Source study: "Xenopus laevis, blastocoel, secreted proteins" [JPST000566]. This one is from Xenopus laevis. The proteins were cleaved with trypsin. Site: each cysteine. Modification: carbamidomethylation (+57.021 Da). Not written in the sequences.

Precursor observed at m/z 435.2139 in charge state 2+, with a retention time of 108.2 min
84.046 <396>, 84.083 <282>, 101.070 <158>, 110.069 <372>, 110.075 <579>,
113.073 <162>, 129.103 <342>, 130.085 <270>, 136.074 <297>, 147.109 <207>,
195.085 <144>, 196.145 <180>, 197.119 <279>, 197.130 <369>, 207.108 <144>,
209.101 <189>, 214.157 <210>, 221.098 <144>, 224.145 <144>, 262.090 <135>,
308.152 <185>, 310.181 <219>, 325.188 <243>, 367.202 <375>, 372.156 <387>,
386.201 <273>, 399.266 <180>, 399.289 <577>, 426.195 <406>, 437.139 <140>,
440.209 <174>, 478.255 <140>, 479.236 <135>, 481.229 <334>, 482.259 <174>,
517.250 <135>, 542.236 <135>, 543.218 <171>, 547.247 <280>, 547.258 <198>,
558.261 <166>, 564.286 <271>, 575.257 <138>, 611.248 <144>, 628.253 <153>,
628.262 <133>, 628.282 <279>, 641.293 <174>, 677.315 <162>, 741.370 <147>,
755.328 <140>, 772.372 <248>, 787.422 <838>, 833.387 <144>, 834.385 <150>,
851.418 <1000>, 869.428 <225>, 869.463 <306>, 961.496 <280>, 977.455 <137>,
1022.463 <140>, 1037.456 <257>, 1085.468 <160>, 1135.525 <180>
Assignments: immonium Q-NH3 84.046 | immonium K-NH3 84.083 | a1 101.070 | y1-H2O 129.103 | y1-NH3 130.085 | immonium Y 136.074 | y1 147.109 | a2 214.157 | b2-H2O 224.145 | y2 310.181 | b3-CH4SO 325.188 | y3 367.202 | b3-NH3 372.156 | y4 481.229 | b5-H2O 542.236 | b5-NH3 543.218 | y5-CH4SO 564.286 | y5-NH3 611.248 | y5 628.282 | y6 741.370 | precursor 869.428
Candidate sequences:
#1 QLM[Oxidation]NGYK (confident, 99%)
PTMs: oxidation on M3
Chemical formula: C37H60N10O12S
Calculated monoisotopic mass: 868.4113 Da
Precursor mass error: +2.2 ppm
Cleavages seen: 6 of 6
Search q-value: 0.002
Precursor neutral mass: 868.413 Da